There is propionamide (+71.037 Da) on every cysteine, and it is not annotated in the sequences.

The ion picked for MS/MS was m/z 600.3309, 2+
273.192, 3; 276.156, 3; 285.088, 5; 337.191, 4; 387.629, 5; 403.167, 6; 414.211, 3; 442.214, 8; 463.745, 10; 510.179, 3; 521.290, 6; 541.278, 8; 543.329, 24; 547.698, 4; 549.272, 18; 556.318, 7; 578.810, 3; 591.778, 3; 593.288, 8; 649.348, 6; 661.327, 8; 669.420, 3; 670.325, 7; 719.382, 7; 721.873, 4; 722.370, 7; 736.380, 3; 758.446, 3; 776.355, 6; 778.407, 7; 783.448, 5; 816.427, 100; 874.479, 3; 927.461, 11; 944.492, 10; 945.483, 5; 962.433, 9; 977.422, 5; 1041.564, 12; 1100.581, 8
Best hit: VGVQPAVCVEK
Est. probability: 99%
Lower-ranked matches: none
Molecular formula: C52H90N14O16S; Monoisotopic mass: 1198.6380 Da; Precursor mass error: +7.7 ppm; Bonds covered: 6 of 10; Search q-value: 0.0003; Protein: MAP7 domain-containing protein 2 (MAP7D2, Q96T17); Residues: 567-577; Species: Homo sapiens; Residues the ladder does not order: G2-V3, A6-V7, C8-V9, E10-K11
Peak assignments:
y7 816.43
y4 549.27
y8-NH3 927.46
y8 944.49
y8-H2O^2 463.75
int PAVC 442.21
int PAVCV 541.28
y10 1100.58
y6 719.38
int PAVCVE 670.33
int CVE 403.17
y2 276.16

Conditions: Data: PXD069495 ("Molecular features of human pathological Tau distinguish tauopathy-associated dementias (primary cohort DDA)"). Sample: Homo sapiens. Sample details: material: cerebral cortex; clinical group: Alzheimer disease; extract: sarkosyl-insoluble fraction. Cleaved with trypsin. Instrument | timsTOF Pro.